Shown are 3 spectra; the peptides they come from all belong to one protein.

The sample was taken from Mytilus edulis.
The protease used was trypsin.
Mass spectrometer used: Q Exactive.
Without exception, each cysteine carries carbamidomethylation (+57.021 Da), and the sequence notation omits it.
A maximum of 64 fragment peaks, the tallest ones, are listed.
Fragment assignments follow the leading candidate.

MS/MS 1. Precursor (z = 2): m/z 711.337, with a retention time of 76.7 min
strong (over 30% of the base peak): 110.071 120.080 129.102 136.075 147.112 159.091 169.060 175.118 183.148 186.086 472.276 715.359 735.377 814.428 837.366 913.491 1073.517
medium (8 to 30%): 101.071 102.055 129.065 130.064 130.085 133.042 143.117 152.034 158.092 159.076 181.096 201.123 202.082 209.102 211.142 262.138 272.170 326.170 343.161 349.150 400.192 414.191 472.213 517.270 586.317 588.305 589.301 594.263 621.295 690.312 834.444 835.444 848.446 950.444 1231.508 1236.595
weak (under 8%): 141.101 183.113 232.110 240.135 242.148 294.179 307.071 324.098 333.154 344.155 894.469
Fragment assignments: immonium Q 101.071, immonium E 102.055, y1-H2O 129.102, y1-NH3 130.085, immonium C(cam) 133.042, immonium Y 136.075, y1 147.112, a2 158.092, b2-NH3 169.060, int PL-CO 183.148, b2 186.086, int PL 211.142, y2 262.138, int YC 324.098, int PLD 326.170, int VEN 343.161, b3 349.150, y4 472.276, y5 586.317, y6 715.359, y7 814.428, y8 913.491, y9 1073.517, y10 1236.595
Match: GQYCVVENPLDK
Conf.: 99%
Close rivals: none close

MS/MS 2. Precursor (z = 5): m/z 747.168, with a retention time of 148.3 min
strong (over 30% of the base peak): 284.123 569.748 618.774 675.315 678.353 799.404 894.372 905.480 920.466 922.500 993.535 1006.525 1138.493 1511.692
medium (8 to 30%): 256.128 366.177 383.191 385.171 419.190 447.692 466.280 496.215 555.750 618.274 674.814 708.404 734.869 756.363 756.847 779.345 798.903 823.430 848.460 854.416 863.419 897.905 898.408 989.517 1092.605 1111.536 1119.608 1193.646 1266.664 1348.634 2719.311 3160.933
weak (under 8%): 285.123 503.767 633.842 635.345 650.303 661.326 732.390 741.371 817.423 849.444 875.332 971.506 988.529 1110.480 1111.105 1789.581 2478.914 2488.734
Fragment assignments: int PGE 284.123, b3 366.177, int PGEV 383.191, b7++ 447.692, y3 466.280, b8++ 496.215, y9++ 503.767, b9++ 569.748, b10++ 618.274, b10++ iso1 618.774, y11++ 633.842, b5 650.303, y5-NH3 661.326, b11++ 674.814, b11++ iso1 675.315, y5 678.353, y13++ 734.869, b6 779.345, y15++ 798.903, y15++ iso1 799.404, y7 848.460, y16-H2O++ 854.416, y16++ 863.419, b7 894.372, b15++ 897.905, y8 905.480, y9-H2O 988.529, y9 1006.525, y10 1119.608, b9 1138.493, y11 1266.664, b11 1348.634, b12 1511.692
Match: DIHFHEDPFPLYPGEVLEGASDFLTGGLPDYKR
Conf.: 99%
Close rivals: none close

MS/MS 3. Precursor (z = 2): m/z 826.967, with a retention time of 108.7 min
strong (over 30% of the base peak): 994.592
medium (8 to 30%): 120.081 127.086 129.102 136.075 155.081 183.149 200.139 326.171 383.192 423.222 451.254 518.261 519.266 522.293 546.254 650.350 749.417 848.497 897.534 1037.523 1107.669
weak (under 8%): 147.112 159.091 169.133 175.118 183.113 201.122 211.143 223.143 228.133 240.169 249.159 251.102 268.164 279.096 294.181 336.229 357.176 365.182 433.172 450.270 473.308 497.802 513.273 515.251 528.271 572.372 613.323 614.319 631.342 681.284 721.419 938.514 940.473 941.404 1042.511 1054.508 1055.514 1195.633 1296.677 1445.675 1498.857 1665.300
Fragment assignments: a2 127.086, y1-H2O 129.102, immonium Y 136.075, y1 147.112, b2 155.081, a3 240.169, b3 268.164, int PPV 294.181, int PID 326.171, int EVQ 357.176, b4-H2O 365.182, b4 383.192, int PPVE 423.222, y4 473.308, y9++ 497.802, a5 518.261, int PPVEV 522.293, b5 546.254, y5 572.372, int PPVEVQ 650.350, y8 897.534, y9 994.592, y10 1107.669, y13 1498.857
Match: GPIDYIPPVEVQVVK
Conf.: 99%
Close rivals: none close

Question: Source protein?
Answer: Major vault protein (MEDL_12087, A0A8S3QQT6).